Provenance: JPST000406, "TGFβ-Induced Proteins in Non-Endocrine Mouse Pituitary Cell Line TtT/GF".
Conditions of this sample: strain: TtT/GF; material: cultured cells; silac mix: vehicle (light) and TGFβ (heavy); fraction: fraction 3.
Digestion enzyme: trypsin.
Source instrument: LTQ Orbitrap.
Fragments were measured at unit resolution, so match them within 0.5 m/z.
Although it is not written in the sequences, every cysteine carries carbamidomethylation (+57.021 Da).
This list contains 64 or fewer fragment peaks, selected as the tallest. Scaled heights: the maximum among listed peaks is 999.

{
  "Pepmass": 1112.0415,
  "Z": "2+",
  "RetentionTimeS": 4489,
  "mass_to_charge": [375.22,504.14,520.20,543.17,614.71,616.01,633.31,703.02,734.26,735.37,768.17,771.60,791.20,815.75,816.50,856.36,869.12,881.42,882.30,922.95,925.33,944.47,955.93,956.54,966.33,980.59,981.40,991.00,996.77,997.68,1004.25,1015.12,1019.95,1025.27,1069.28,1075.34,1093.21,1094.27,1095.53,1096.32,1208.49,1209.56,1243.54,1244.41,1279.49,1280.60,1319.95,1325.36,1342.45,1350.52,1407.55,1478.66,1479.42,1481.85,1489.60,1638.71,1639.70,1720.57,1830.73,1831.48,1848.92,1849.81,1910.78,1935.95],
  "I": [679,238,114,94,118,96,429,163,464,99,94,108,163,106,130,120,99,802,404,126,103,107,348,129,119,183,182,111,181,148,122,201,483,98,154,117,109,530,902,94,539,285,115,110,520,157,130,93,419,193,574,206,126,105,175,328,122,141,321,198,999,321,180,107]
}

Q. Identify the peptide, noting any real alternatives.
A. {"ALQSGQCAGAALDVFTEEPPR[+6.0201]": "99%"}

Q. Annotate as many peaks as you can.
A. y3+ 375.22; y4+ 504.14; y5+ 633.31; y6+ 734.26; y6+ M+1 735.37; b8+ 816.50; b9-NH3+ 856.36; y7+ 881.42; y7+ M+1 882.30; b10+ 944.47; y18++ 955.93; y8+ 980.59; b11+ 1015.12; y19++ 1019.95; y9+ 1095.53; y10+ 1208.49; y10+ M+1 1209.56; b13+ 1243.54; b13+ M+1 1244.41; y11+ 1279.49; y11+ M+1 1280.60; b14+ 1342.45; y12+ 1350.52; y13+ 1407.55; y14+ 1478.66; b15+ 1489.60; y15+ 1638.71; y15+ M+1 1639.70; b18-H2O+ 1830.73; b18+ 1848.92; b18+ M+1 1849.81; y18+ 1910.78